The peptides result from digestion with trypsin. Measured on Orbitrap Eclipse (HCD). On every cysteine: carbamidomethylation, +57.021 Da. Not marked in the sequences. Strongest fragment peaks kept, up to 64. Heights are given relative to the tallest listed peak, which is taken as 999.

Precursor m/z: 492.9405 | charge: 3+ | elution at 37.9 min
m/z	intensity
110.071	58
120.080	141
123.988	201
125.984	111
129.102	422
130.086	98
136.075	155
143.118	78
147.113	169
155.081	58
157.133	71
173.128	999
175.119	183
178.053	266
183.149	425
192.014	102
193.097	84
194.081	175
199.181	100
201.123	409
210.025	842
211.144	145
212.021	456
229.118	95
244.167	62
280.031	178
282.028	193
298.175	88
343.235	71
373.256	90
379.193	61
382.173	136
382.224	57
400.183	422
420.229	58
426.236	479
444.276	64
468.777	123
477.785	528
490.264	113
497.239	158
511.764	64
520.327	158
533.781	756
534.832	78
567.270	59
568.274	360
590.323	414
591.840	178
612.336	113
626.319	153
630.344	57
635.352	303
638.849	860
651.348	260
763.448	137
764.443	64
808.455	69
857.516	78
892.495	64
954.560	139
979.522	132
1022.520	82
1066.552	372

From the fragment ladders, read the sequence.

The precursor has m/z 492.9405 and charge 3+, which gives a neutral mass of 1475.800 Da.

Series: y; read from: C-terminus; start: water plus a proton (19.018):
y1 175.119: +156.101 = R
y3 373.256: +198.137 = maybe V + V
y4 520.327: +147.071 = F
y5 635.352: +115.025 = D
y6 763.448: +128.096 = K
y7 892.495: +129.047 = E
y8 979.522: +87.027 = S
y9 1066.552: +87.030 = S
From the last y ion up to MH+: 410.25 = residues not identified by this step

The b-ion series, read from the N-terminus, with a start of 1.007 (one proton):
b2 201.123: +200.116 = a gap, perhaps L/I + S, or T + V
b3 298.175: +97.052 = P

Between the cleavages of b 298.175 and y 1066.552, by the precursor mass: 113.09 = L/I

These singly charged ions give only part of the sequence: <gap 200.116>PLSSEKDF<gap 198.137>R. L stands for leucine or isoleucine, which have the same mass.

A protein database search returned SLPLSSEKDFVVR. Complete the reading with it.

Gap 200.116 -> SL (200.116)
Gap 198.137 -> VV (198.137)
Calculated mass 1475.798 Da; observed 1475.800 Da.

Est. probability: 0.99
Annotated peaks: {"175.12": "y1", "373.26": "y3", "520.33": "y4", "635.35": "y5", "763.45": "y6", "382.22": "y6^2", "892.50": "y7", "979.52": "y8", "490.26": "y8^2", "1066.55": "y9", "533.78": "y9^2", "590.32": "y10^2", "638.85": "y11^2", "426.24": "y11^3", "201.12": "b2", "298.18": "b3", "630.34": "y11-NH3^2", "173.13": "a2", "120.08": "imm(F)"}